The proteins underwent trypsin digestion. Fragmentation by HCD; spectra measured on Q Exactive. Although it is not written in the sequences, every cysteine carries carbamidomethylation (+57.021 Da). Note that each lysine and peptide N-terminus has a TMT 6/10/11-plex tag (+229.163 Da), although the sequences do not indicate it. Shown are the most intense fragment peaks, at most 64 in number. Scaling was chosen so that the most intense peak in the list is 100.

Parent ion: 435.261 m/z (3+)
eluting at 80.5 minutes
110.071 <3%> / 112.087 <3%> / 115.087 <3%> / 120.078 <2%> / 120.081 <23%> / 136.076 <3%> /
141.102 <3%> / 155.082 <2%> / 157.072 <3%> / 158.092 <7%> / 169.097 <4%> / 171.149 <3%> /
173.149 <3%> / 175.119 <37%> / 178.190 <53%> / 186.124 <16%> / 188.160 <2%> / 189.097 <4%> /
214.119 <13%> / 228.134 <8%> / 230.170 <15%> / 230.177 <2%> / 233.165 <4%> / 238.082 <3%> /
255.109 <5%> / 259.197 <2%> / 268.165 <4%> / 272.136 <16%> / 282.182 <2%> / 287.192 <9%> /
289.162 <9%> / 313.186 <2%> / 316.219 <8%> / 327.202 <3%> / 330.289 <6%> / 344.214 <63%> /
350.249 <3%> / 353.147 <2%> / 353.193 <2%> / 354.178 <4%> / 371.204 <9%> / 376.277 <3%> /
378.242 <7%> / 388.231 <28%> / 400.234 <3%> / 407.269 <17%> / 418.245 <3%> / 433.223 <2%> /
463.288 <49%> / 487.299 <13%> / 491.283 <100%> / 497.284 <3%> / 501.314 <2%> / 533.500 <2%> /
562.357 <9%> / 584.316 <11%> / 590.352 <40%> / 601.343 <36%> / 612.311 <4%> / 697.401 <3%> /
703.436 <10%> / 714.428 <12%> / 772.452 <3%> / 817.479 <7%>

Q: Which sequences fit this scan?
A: NFVINVVNR
Match confidence: 99%

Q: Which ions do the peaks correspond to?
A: 491.28 -> b2, 344.21 -> b1, 463.29 -> a2, 590.35 -> b3, 175.12 -> y1, 601.34 -> y5, 388.23 -> y3, 120.08 -> Imm-F, 272.14 -> y2-NH3, 186.12 -> int(NV-CO), 230.17 -> tag ion, 214.12 -> int(NV), 487.30 -> y4, 714.43 -> y6, 584.32 -> y5-NH3, 703.44 -> b4, 562.36 -> a3, 371.20 -> y3-NH3, 289.16 -> y2, 316.22 -> a1, 228.13 -> int(IN), 817.48 -> b5, 158.09 -> y1-NH3, 697.40 -> y6-NH3, 327.20 -> int(VIN), 112.09 -> Imm-R-NH3, 313.19 -> int(NVV)